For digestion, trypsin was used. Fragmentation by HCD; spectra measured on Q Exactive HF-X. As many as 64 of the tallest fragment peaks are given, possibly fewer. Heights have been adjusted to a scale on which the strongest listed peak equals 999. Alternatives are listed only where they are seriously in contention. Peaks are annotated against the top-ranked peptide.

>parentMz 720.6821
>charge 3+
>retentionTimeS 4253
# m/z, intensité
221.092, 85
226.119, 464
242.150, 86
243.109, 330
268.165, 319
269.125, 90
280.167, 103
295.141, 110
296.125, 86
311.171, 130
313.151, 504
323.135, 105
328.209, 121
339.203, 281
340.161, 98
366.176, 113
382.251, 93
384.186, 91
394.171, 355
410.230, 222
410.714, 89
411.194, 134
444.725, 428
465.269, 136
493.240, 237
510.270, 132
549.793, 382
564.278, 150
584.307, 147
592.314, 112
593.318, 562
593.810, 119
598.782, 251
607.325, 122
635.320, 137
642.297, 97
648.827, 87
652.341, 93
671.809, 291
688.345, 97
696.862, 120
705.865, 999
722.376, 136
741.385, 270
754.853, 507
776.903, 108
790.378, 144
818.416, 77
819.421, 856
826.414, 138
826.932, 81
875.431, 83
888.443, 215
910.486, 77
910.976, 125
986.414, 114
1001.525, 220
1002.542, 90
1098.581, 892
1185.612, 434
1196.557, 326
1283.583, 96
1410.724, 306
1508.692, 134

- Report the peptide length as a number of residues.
  It contains 21 residues.

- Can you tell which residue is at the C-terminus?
  R = arginine.

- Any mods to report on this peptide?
  Yes, record phosphorylation on S14 and a heavy SILAC label on R21.

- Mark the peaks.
  - 328.21: y2
- 465.27: y3
- 593.32: y5
- 722.38: y6
- 819.42: y7
- 986.41: y8
- 1196.56: y10
- 598.78: y10^2
- 1283.58: y11
- 642.30: y11^2
- 1508.69: y13
- 754.85: y13^2
- 790.38: y14^2
- 875.43: y16^2
- 243.11: b3
- 340.16: b4
- 411.19: b5
- 510.27: b6
- 652.34: b8
- 888.44: y8-H3PO4
- 444.73: y8-H3PO4^2
- 1001.53: y9-H3PO4
- 1098.58: y10-H3PO4
- 549.79: y10-H3PO4^2
- 1185.61: y11-H3PO4
- 1410.72: y13-H3PO4
- 705.87: y13-H3PO4^2
- 741.39: y14-H3PO4^2
- 776.90: y15-H3PO4^2
- 910.49: y18-H3PO4^2
- 323.14: b4-NH3
- 394.17: b5-NH3
- 493.24: b6-NH3
- 564.28: b7-NH3
- 635.32: b8-NH3
- 226.12: PQ internal
- 242.15: AVA internal
- 268.17: PAV internal
- 269.13: GNP internal
- 295.14: PQS-H2O internal
- 313.15: PQS internal
- 339.20: PAVA internal
- 384.19: APQS internal

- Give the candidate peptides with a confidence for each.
  AGNPAVAAPQSPLS[Phospho]PEGAHFR[Label:13C(6)], very strong

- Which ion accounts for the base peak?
  m/z 705.865, ion y13-H3PO4^2, the last 13 residues (PQSPLSPEGAHFR), charge 2+ after loss of phosphoric acid.

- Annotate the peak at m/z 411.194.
  m/z 411.194 is b5: the first 5 residues (AGNPA), charge 1+.

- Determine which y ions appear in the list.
  y2, y3, y5, y6, y7, y8, y10, y11, y13, y14 and y16.

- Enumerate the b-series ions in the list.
  b3, b4, b5, b6 and b8.